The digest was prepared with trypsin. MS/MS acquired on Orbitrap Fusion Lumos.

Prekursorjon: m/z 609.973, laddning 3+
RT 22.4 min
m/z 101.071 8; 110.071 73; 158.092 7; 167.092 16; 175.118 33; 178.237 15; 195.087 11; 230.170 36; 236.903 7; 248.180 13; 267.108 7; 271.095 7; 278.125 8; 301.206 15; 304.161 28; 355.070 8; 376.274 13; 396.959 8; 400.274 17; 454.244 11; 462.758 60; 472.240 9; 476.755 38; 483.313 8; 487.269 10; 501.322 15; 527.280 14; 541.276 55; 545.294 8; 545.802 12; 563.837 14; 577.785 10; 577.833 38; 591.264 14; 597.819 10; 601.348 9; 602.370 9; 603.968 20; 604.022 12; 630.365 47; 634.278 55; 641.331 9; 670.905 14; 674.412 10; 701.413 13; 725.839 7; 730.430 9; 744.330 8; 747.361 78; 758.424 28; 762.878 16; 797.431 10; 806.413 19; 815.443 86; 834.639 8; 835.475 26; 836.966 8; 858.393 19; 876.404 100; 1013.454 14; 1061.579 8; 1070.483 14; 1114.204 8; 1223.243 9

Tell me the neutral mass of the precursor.
1826.897 Da, i.e. (m/z − 1.00728) × 3.

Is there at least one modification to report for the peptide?
Modified: yes (a TMT 6/10/11-plex tag on the N-terminus).

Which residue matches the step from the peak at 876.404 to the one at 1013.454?
Peak-to-peak difference 137.050; matches histidine (H), residue mass 137.059.

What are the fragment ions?
101.071  imm Q
110.071  imm H
158.092  y1-NH3
167.092  internal-GH-CO
175.118  y1
195.087  internal-GH
230.170  whole tag
267.108  internal-HE
301.206  b1
304.161  y2
400.274  b2
476.755  b7²⁺
483.313  b3-H2O
501.322  b3
541.276  b8²⁺
591.264  y10-NH3²⁺
597.819  b9²⁺
602.370  a4
603.968  prec-H2O³⁺
630.365  b4
634.278  y5
641.331  b10²⁺
730.430  a5
747.361  y6
758.424  b5
762.878  b12²⁺
797.431  b6-H2O
815.443  b6
858.393  y7-H2O
876.404  y7
1013.454  y8
1070.483  y9

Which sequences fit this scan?
[TMT6plex]-AVTEQGHELSNEER
Probability correct: 99%

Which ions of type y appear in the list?
y1, y2, y5, y6, y7, y8 and y9.